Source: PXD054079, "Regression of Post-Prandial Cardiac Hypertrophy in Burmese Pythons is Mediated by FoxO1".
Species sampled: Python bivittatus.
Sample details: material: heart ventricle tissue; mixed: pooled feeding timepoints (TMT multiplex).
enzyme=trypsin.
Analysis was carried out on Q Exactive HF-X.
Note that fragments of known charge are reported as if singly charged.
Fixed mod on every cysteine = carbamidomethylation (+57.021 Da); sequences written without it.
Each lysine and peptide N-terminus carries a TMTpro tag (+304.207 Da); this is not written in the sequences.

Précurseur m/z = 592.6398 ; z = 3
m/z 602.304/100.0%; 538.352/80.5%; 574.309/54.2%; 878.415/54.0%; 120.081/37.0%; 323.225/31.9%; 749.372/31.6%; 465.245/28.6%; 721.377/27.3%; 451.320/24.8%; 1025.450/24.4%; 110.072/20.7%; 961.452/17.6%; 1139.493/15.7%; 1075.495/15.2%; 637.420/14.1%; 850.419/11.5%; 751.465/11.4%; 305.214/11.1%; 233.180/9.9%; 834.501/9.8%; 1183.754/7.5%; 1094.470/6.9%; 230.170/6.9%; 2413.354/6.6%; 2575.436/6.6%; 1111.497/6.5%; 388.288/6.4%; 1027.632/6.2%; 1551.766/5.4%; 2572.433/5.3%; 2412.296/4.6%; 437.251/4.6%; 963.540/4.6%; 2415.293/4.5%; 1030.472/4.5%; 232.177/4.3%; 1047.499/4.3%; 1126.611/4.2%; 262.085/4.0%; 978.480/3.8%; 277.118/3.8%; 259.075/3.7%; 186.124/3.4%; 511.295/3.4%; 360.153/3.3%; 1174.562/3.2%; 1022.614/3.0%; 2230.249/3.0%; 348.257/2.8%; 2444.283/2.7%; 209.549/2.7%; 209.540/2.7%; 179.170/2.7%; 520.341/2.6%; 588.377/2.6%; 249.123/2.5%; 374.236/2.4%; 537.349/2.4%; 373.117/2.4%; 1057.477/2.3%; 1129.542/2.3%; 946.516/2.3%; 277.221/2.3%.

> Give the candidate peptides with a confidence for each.
CHFEM[Oxidation]NVSK (confidence 0.99)

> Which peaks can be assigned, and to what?
  451.320 y1
  538.352 y2
  637.420 y3
  751.465 y4
  465.245 b1
  602.304 b2
  749.372 b3
  878.415 b4
  1025.450 b5
  1139.493 b6
  520.341 y2-H2O
  834.501 y5-CH4SO
  963.540 y6-CH4SO
  961.452 b5-CH4SO
  1075.495 b6-CH4SO
  1174.562 b7-CH4SO
  437.251 a1
  574.309 a2
  721.377 a3
  850.419 a4
  1111.497 a6
  249.123 internal FE-CO
  262.085 internal M[Oxidation]N
  277.118 internal FE
  110.072 immonium H
  120.081 immonium F
  305.214 intact tag

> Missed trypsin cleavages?
It has none.

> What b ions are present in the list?
b1, b2, b3, b4, b5 and b6.